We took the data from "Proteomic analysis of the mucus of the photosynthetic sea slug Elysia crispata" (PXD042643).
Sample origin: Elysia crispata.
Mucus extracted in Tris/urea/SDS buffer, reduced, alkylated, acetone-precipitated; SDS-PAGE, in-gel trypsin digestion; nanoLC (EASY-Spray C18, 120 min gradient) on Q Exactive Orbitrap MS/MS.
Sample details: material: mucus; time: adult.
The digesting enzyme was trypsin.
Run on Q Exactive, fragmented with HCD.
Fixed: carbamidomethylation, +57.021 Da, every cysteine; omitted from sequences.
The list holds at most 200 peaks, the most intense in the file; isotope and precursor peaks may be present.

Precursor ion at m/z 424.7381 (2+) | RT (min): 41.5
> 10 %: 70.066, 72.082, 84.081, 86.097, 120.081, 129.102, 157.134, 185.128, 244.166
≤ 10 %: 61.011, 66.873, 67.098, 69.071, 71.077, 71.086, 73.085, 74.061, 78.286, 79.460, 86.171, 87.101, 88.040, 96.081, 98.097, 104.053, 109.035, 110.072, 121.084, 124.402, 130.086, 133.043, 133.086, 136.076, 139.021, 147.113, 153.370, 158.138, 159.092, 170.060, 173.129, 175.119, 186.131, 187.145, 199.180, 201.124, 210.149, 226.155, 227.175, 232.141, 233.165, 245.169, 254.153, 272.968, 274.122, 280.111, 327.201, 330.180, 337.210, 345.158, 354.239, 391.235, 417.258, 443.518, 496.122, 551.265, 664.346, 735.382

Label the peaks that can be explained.
70.066: imm(P) | 84.081: imm(K-NH3) | 86.097: imm(L/I) | 87.101: imm(L/I) M+1 | 120.081: imm(F) | 121.084: imm(F) M+1 | 129.102: y1-H2O | 130.086: y1-NH3 | 133.043: imm(C(cam)) | 147.113: y1 | 157.134: a2 | 158.138: a2 M+1 | 185.128: b2 | 186.131: b2 M+1 | 226.155: y2-H2O | 244.166: y2 | 245.169: y2 M+1 | 274.122: int. IC | 345.158: int. AIC | 391.235: y3 | 551.265: y4 | 664.346: y5 | 735.382: y6

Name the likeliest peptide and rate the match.
LAICFPK [0.99]

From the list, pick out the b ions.
b2.